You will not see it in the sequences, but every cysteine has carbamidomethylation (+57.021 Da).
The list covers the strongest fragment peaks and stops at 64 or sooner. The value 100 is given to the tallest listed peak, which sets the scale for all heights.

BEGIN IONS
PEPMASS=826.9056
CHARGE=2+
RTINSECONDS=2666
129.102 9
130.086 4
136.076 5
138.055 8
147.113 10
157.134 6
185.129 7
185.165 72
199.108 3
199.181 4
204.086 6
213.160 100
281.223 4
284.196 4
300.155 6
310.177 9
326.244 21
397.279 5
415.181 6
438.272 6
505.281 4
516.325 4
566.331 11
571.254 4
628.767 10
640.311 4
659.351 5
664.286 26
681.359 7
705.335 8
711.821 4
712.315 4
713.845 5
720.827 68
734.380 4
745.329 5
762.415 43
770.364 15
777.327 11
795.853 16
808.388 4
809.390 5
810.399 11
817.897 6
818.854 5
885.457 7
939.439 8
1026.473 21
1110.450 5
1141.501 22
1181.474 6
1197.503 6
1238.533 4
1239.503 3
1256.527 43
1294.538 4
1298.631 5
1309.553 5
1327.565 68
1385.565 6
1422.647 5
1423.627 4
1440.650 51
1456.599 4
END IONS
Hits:
#1 IVIADDSEEDQKYK	very strong
Monoisotopic mass: 1651.7941 Da
Mass error: +1.5 ppm
Backbone bonds with an ion: 13 of 13
Neutral mass: 1651.797 Da
Fragment assignments:
m/z 129.102: y1-H2O
m/z 130.086: y1-NH3
m/z 136.076: Y immonium
m/z 147.113: y1
m/z 157.134: int. IA-CO
m/z 185.129: int. IA
m/z 185.165: a2
m/z 213.160: b2
m/z 284.196: int. VIA
m/z 300.155: int. IAD
m/z 310.177: y2
m/z 326.244: b3
m/z 397.279: b4
m/z 415.181: int. IADD
m/z 438.272: y3
m/z 566.331: y4
m/z 571.254: y9++
m/z 628.767: y10++
m/z 664.286: y11++
m/z 681.359: y5
m/z 711.821: y12-H2O++
m/z 712.315: y12-NH3++
m/z 720.827: y12++
m/z 770.364: y13++
m/z 810.399: y6
m/z 817.897: parent-H2O++
m/z 939.439: y7
m/z 1026.473: y8
m/z 1141.501: y9
m/z 1239.503: y10-NH3
m/z 1256.527: y10
m/z 1309.553: y11-H2O
m/z 1327.565: y11
m/z 1422.647: y12-H2O
m/z 1423.627: y12-NH3
m/z 1440.650: y12

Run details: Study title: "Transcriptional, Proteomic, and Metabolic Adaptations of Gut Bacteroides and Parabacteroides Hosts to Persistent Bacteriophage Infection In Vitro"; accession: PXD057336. The peptides come from proteins digested with trypsin. MS/MS on Orbitrap Exploris 480, fragmentation by HCD.